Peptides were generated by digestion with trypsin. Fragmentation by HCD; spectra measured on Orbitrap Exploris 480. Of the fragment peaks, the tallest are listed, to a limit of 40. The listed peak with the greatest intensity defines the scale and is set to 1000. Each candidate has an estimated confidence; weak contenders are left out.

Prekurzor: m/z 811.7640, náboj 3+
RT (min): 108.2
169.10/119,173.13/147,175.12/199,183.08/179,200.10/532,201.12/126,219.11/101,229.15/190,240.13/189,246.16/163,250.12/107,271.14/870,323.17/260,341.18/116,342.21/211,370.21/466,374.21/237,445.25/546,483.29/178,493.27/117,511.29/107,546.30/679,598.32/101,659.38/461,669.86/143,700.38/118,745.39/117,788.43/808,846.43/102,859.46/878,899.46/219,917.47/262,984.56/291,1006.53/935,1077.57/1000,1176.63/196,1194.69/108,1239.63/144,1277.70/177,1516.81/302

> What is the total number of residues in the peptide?
Peptide length = 24 residues.

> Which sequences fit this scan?
AQAVIDFTAPAATVAFAELTAQAR
Estimated probability: 99%

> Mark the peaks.
  175.12 y1+
  246.16 y2+
  374.21 y3+
  445.25 y4+
  546.30 y5+
  659.38 y6+
  788.43 y7+
  859.46 y8+
  1006.53 y9+
  1077.57 y10+
  1176.63 y11+
  1516.81 y15+
  200.10 b2+
  271.14 b3+
  370.21 b4+
  483.29 b5+
  598.32 b6+
  745.39 b7+
  846.43 b8+
  917.47 b9+
  183.08 b2-NH3+
  899.46 b9-H2O+
  1239.63 b13-H2O+
  342.21 a4+
  169.10 int(AP)
  173.13 int(TV-CO)
  201.12 int(TV)
  219.11 int(AF)
  240.13 int(APA)
  341.18 int(TAPA)
  511.29 int(PAATVA)

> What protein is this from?
4-hydroxy-tetrahydrodipicolinate reductase (dapB, A1B5T8), residues 71 to 94.

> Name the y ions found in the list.
y1, y2, y3, y4, y5, y6, y7, y8, y9, y10, y11 and y15.

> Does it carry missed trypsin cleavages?
Missed sites: 0.